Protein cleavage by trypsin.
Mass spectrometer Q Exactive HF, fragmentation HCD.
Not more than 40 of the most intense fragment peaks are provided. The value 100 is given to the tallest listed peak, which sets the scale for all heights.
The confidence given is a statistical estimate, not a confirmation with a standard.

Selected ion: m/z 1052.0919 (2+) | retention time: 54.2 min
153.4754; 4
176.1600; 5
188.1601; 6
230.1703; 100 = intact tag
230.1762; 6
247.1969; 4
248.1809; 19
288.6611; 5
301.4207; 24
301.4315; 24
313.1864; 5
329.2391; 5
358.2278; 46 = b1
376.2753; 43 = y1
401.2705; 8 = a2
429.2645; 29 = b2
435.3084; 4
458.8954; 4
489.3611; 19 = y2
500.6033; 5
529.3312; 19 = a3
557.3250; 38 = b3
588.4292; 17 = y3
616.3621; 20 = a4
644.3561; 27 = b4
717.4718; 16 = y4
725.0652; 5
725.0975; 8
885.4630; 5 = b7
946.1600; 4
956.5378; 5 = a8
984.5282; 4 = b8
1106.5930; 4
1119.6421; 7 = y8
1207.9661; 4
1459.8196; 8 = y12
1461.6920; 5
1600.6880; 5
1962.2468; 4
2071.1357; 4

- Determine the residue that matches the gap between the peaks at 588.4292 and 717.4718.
  Gap of 129.0426 observed, consistent with residue mass 129.0426 for glutamate (E).

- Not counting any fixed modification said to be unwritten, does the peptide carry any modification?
  Yes, modified as follows: a TMT 6/10/11-plex tag on the N-terminus and a TMT 6/10/11-plex tag on K16.

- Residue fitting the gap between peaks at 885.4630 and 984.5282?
  Observed 99.0652, residue mass 99.0684, matched to valine (V).

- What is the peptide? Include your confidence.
  - [TMT6plex]-QAQSPSGVSSEVEVLK[TMT6plex] | very strong, 99%

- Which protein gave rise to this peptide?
  Liprin-alpha-2 (Ppfia2, Q8BSS9), residues 160 to 175 (shared; other genes: 1).

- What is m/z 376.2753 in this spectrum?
  What appears at m/z 376.2753 is y1, namely the last residue (K), charge 1+.